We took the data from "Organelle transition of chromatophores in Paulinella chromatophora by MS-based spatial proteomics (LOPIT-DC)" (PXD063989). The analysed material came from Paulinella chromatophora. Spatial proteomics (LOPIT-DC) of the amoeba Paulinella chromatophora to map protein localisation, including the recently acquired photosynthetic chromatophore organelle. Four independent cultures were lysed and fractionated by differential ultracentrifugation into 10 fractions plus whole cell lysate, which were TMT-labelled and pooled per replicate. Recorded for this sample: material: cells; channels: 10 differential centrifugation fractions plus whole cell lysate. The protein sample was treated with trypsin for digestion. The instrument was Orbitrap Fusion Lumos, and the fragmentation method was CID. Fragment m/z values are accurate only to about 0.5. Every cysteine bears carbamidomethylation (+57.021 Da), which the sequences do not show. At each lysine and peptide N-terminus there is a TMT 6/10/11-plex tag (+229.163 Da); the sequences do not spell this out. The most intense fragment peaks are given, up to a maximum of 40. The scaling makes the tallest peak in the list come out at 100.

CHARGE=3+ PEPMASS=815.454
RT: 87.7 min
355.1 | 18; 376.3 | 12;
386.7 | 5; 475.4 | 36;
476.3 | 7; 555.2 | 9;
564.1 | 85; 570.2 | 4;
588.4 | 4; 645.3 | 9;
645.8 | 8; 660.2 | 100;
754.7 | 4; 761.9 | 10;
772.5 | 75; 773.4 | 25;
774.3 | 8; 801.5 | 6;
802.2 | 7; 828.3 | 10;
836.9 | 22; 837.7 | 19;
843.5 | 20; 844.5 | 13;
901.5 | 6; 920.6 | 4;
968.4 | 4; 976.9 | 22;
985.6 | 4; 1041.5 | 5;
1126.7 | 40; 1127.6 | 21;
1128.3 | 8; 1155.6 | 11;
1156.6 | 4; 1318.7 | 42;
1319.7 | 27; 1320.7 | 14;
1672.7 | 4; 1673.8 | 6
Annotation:
y1	376.3
y2	475.4
y3	588.4
y5	772.5
y5²⁺	386.7
y6	901.5
y8	1126.7
y8²⁺	564.1
y9²⁺	645.3
y12²⁺	801.5
b6	843.5
b8	1041.5
b9	1155.6
b10	1318.7
b10²⁺	660.2
b13²⁺	836.9
b16²⁺	985.6
b13-H2O²⁺	828.3
b16-H2O²⁺ or b16-NH3²⁺	976.9
y2+i	476.3
y5+i	773.4
b6+i	844.5
y8+i	1127.6
b9+i	1156.6
b10+i	1319.7
Suggested sequence: GLVENTPTNYPQEPSIVK
Est. probability: 0.99
Mods: only the fixed ones
Matched intensity: 83%
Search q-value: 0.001